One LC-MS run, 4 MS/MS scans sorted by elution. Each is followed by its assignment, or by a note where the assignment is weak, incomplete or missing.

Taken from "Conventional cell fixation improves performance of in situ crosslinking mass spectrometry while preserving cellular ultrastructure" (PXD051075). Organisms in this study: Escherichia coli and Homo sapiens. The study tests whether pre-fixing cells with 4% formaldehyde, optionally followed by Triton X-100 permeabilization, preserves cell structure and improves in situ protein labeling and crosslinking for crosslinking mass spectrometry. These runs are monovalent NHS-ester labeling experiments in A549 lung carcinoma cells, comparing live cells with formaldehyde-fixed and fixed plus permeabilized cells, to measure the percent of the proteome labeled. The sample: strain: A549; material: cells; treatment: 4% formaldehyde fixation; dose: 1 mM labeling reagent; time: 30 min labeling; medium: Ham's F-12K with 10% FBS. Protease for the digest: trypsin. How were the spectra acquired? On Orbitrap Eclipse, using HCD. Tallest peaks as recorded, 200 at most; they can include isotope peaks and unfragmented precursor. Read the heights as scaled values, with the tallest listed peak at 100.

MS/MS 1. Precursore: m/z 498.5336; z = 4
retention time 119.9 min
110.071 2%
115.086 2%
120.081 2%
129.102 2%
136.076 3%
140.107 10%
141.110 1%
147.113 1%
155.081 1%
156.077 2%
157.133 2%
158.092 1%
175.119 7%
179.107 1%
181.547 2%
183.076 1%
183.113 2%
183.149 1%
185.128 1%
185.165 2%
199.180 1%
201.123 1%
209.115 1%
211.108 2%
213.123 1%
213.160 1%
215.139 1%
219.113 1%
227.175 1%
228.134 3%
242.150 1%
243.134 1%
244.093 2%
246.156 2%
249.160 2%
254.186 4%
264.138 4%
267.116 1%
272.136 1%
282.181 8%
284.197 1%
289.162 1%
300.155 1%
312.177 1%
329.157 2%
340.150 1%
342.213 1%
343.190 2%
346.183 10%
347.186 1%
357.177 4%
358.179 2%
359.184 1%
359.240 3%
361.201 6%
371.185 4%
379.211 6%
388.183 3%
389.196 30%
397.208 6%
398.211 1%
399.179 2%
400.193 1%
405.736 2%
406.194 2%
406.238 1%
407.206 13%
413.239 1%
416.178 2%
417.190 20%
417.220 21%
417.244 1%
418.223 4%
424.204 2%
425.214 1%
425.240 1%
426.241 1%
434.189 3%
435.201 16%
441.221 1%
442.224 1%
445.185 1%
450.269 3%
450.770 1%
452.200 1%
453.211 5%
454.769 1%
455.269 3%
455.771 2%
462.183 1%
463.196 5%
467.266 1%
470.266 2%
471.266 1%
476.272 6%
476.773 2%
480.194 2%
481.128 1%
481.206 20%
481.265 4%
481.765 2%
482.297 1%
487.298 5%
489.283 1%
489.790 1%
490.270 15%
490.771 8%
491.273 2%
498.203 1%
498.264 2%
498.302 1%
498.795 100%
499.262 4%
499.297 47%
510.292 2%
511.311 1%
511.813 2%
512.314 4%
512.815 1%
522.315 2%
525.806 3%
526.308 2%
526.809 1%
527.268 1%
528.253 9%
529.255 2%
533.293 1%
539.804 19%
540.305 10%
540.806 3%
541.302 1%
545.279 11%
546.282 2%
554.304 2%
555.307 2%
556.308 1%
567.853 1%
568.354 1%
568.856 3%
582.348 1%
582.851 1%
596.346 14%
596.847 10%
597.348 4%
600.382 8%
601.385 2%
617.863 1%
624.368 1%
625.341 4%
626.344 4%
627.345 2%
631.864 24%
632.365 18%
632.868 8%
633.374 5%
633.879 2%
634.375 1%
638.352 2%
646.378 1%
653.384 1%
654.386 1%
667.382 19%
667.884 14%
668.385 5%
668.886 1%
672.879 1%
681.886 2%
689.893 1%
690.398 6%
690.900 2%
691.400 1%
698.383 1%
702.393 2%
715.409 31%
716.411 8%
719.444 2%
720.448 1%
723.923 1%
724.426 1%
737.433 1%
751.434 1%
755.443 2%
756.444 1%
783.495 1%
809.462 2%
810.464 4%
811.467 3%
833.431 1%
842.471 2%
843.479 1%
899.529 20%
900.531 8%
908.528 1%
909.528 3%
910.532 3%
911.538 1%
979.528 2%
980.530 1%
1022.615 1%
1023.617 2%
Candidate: RVSEK[Propionyl]VSHVLAALQAGNR
Reliability: tentative
Neutral mass: 1990.105 Da
Annotated peaks: 175.119: y1 +R, 289.162: y2 +N, 346.183: y3 +G, 417.220: y4 +A, 209.115: y4++, 545.279: y5 +Q, 755.443: b6, 842.471: b7 +S, 979.528: b8 +H, 490.270: b8++, 539.804: b9++ +V, 596.346: b10++ +L, 631.864: b11++ +A, 667.382: b12++ +A, 723.923: b13++ +L, 158.092: y1-NH3, 272.136: y2-NH3, 329.157: y3-NH3, 400.193: y4-NH3, 528.253: y5-NH3, 751.434: y14-H2O++, 120.081: b2-NH3++, 737.433: b6-H2O, 481.265: b8-H2O++, 715.409: b13-NH3++, 284.197: int(VLA), 413.239: int(EK[Propionyl]V), 110.071: Imm-H, 347.186: y3 isotope, 418.223: y4 isotope, 481.765: b8-H2O++ isotope, 490.771: b8++ isotope, 491.273: b8++ 2nd isotope, 529.255: y5-NH3 isotope, 540.305: b9++ isotope, 540.806: b9++ 2nd isotope, 546.282: y5 isotope, 596.847: b10++ isotope, 597.348: b10++ 2nd isotope, 632.365: b11++ isotope, 632.868: b11++ 2nd isotope, 633.374: b11++ 3rd isotope, 667.884: b12++ isotope, 668.385: b12++ 2nd isotope, 668.886: b12++ 3rd isotope, 724.426: b13++ isotope, 756.444: b6 isotope, 843.479: b7 isotope, 980.530: b8 isotope

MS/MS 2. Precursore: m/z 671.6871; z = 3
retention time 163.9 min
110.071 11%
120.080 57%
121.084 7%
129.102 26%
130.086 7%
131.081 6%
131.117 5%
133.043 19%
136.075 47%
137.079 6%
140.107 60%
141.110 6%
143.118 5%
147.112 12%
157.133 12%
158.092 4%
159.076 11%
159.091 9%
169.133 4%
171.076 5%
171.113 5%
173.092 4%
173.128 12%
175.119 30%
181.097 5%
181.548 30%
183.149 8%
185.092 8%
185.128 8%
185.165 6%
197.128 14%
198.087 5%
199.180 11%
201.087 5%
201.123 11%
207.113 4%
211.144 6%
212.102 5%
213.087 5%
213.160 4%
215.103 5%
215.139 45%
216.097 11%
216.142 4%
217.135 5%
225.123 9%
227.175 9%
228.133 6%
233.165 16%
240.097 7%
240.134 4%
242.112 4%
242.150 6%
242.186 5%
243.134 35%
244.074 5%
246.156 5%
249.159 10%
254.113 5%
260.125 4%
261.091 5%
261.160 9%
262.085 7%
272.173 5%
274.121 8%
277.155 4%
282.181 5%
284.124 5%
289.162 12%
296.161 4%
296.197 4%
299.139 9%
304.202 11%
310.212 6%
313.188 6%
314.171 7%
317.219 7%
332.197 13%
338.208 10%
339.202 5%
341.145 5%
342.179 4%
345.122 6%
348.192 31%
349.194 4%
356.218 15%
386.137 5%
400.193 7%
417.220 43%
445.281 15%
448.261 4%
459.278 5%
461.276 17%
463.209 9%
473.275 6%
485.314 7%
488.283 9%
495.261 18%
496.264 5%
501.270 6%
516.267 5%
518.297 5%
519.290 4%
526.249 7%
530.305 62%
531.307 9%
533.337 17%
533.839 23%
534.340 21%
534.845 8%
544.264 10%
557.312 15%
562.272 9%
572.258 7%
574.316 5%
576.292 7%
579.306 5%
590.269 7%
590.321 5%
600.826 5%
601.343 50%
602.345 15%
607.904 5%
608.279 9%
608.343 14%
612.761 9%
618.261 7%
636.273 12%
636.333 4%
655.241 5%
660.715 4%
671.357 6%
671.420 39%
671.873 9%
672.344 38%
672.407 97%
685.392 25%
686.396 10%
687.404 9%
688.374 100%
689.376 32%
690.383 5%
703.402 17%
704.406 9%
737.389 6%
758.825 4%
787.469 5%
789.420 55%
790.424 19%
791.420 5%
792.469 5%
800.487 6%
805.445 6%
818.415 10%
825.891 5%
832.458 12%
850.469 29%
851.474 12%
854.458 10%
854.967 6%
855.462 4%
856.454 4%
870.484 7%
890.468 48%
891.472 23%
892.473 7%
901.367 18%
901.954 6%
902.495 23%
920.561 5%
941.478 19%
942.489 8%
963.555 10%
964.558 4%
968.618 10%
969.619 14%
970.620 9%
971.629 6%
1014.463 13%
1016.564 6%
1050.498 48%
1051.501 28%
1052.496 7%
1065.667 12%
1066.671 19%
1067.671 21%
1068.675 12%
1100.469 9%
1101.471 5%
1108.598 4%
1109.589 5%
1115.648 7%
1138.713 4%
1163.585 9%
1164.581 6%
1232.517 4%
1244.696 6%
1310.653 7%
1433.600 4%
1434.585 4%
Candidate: ELLYK[Propionyl]FIC[Carbamidomethyl]TTSAIQNR
Reliability: good
Precursor mass error: -0.3 ppm | Matched intensity: 52% | Neutral mass: 2012.039 Da
Annotated peaks: 175.119: y1 +R, 289.162: y2 +N, 417.220: y3 +Q, 530.305: y4 +I, 601.343: y5 +A, 688.374: y6 +S, 789.420: y7 +T, 890.468: y8 +T, 1050.498: y9 +C[Carbamidomethyl], 1163.585: y10 +I, 1310.653: y11 +F, 243.134: b2 +EL, 356.218: b3 +L, 703.402: b5 +YK[Propionyl], 850.469: b6 +F, 963.555: b7 +I, 158.092: y1-NH3, 400.193: y3-NH3, 225.123: b2-H2O, 338.208: b3-H2O, 501.270: b4-H2O, 685.392: b5-H2O, 832.458: b6-H2O, 473.275: b7-H2O++, 215.139: a2, 131.081: int(SA-CO), 157.133: int(AI-CO), 159.076: int(SA), 185.128: int(AI), 199.180: int(LL-CO), 227.175: int(LL), 233.165: int(FI-CO), 242.112: int(TSA-H2O), 242.150: int(IQ), 244.074: int(C[Carbamidomethyl]T-H2O), 249.159: int(LY-CO), 260.125: int(TSA), 261.160: int(FI), 262.085: int(C[Carbamidomethyl]T), 274.121: int(IC[Carbamidomethyl]), 277.155: int(LY), 304.202: int(K[Propionyl]F-CO), 313.188: int(AIQ), 332.197: int(K[Propionyl]F), 348.192: int(YK[Propionyl]), 445.281: int(K[Propionyl]FI), 461.276: int(LYK[Propionyl]), 495.261: int(YK[Propionyl]F), 608.343: int(LYK[Propionyl]F), 120.080: Imm-F, 133.043: Imm-C(cam), 136.075: Imm-Y, 121.084: Imm-F isotope, 137.079: Imm-Y isotope, 216.142: a2 isotope, 349.194: int(YK[Propionyl]) isotope, 496.264: int(YK[Propionyl]F) isotope, 531.307: y4 isotope, 602.345: y5 isotope, 686.396: b5-H2O isotope, 687.404: b5-H2O 2nd isotope, 689.376: y6 isotope, 690.383: y6 2nd isotope, 704.406: b5 isotope, 790.424: y7 isotope, 791.420: y7 2nd isotope, 851.474: b6 isotope, 891.472: y8 isotope, 892.473: y8 2nd isotope, 964.558: b7 isotope, 1051.501: y9 isotope, 1052.496: y9 2nd isotope, 1164.581: y10 isotope

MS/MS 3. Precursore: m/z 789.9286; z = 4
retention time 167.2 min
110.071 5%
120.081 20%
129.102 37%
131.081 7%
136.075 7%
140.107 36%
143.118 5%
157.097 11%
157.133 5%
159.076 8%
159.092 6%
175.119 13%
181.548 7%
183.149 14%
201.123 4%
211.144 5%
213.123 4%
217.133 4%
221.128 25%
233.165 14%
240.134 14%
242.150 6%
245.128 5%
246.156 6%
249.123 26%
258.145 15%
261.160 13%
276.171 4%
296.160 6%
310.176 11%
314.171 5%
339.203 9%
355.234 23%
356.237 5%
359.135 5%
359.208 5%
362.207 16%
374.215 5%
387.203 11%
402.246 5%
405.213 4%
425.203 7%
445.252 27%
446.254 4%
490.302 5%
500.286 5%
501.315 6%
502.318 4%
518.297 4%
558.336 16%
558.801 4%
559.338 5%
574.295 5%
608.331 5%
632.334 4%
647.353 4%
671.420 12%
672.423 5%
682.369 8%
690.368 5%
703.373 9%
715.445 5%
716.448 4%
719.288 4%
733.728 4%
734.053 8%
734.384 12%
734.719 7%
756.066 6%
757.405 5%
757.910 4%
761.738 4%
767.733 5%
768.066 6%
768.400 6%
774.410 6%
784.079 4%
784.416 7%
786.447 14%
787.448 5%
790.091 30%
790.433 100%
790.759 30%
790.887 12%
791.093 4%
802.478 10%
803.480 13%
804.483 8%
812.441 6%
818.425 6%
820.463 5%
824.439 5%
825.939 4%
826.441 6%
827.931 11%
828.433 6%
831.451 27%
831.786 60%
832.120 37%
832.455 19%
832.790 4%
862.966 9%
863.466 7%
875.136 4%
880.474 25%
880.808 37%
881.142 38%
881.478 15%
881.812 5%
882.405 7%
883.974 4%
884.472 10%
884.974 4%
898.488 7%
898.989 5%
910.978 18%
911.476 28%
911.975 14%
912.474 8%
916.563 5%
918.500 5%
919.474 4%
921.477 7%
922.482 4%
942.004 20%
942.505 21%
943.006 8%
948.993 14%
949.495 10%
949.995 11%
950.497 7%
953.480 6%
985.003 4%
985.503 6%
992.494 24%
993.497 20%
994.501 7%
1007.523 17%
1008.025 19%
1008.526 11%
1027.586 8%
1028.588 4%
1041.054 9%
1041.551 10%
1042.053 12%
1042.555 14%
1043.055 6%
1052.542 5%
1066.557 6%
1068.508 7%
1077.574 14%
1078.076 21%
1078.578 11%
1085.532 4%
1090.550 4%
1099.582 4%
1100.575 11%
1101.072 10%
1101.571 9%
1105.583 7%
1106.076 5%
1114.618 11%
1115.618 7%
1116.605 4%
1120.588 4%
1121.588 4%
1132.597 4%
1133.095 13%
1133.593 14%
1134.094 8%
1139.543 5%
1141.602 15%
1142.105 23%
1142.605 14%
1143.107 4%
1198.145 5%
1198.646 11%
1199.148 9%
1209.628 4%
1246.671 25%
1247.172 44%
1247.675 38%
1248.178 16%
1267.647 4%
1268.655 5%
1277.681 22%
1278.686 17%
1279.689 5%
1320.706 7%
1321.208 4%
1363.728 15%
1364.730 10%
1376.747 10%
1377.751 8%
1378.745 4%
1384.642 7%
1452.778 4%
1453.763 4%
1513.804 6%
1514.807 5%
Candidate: GVTFLFPIQAK[Propionyl]TFHHVYSGK[Propionyl]DLIAQAR
Reliability: fair
Neutral mass: 3155.685 Da
Annotated peaks: 175.119: y1 +R, 246.156: y2 +A, 374.215: y3 +Q, 445.252: y4 +A, 558.336: y5 +I, 671.420: y6 +L, 786.447: y7 +D, 1027.586: y9 +GK[Propionyl], 1114.618: y10 +S, 1277.681: y11 +Y, 1376.747: y12 +V, 1513.804: y13 +H, 757.405: y13++, 825.939: y14++ +H, 1077.574: y18++, 1141.602: y19++ +Q, 1198.145: y20++ +I, 1246.671: y21++ +P, 831.451: y21+++, 880.474: y22+++ +F, 157.097: b2 +GV, 258.145: b3 +T, 405.213: b4 +F, 518.297: b5 +L, 1132.597: y19-H2O++, 1133.095: y19-NH3++, 240.134: b3-H2O, 387.203: b4-H2O, 500.286: b5-H2O, 647.353: b6-H2O, 129.102: a2, 490.302: a5, 339.203: int(PIQ), 362.207: int(TFL), 110.071: Imm-H, 120.081: Imm-F, 136.075: Imm-Y, 446.254: y4 isotope, 559.338: y5 isotope, 672.423: y6 isotope, 757.910: y13++ isotope, 787.448: y7 isotope, 826.441: y14++ isotope, 831.786: y21+++ isotope, 832.120: y21+++ 2nd isotope, 832.455: y21+++ 3rd isotope, 880.808: y22+++ isotope, 881.142: y22+++ 2nd isotope, 881.478: y22+++ 3rd isotope, 1028.588: y9 isotope, 1078.076: y18++ isotope, 1078.578: y18++ 2nd isotope, 1115.618: y10 isotope, 1133.593: y19-NH3++ isotope, 1134.094: y19-NH3++ 2nd isotope, 1142.105: y19++ isotope, 1142.605: y19++ 2nd isotope, 1143.107: y19++ 3rd isotope, 1198.646: y20++ isotope, 1199.148: y20++ 2nd isotope, 1247.172: y21++ isotope, 1247.675: y21++ 2nd isotope, 1248.178: y21++ 3rd isotope, 1278.686: y11 isotope, 1279.689: y11 2nd isotope, 1377.751: y12 isotope, 1378.745: y12 2nd isotope, 1514.807: y13 isotope

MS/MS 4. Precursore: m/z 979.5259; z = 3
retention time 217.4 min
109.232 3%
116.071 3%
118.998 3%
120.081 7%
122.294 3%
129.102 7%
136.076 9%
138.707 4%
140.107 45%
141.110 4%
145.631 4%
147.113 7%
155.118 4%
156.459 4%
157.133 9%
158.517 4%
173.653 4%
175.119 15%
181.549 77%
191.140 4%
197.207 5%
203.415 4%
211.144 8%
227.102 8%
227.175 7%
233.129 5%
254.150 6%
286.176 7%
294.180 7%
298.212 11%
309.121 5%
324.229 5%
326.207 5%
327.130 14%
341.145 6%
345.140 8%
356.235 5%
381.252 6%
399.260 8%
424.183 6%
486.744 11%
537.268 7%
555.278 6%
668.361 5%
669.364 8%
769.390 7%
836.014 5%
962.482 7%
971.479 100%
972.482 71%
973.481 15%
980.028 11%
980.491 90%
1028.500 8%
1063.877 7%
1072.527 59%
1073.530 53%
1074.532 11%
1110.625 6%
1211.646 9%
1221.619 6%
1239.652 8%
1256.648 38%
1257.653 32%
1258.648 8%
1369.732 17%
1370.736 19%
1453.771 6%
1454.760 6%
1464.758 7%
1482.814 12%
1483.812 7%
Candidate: ESQPLLGTVIDGMLLLK[Propionyl]TPEELQAER
Reliability: tentative
Neutral mass: 2935.556 Da
Annotated peaks: 175.119: y1 +R, 971.479: y8, 1072.527: y9 +T, 1256.648: y10 +K[Propionyl], 1369.732: y11 +L, 1482.814: y12 +L, 345.140: b3 +ESQ, 555.278: b5 +PL, 668.361: b6 +L, 327.130: b3-H2O, 424.183: b4-H2O, 537.268: b5-H2O, 211.144: int(PL), 227.102: int(PE), 227.175: int(LL), 286.176: int(K[Propionyl]T), 298.212: int(LK[Propionyl]), 324.229: int(PLL), 381.252: int(PLLG), 399.260: int(LK[Propionyl]T), 972.482: y8 isotope, 973.481: y8 2nd isotope, 1073.530: y9 isotope, 1074.532: y9 2nd isotope, 1257.653: y10 isotope, 1258.648: y10 2nd isotope, 1370.736: y11 isotope, 1483.812: y12 isotope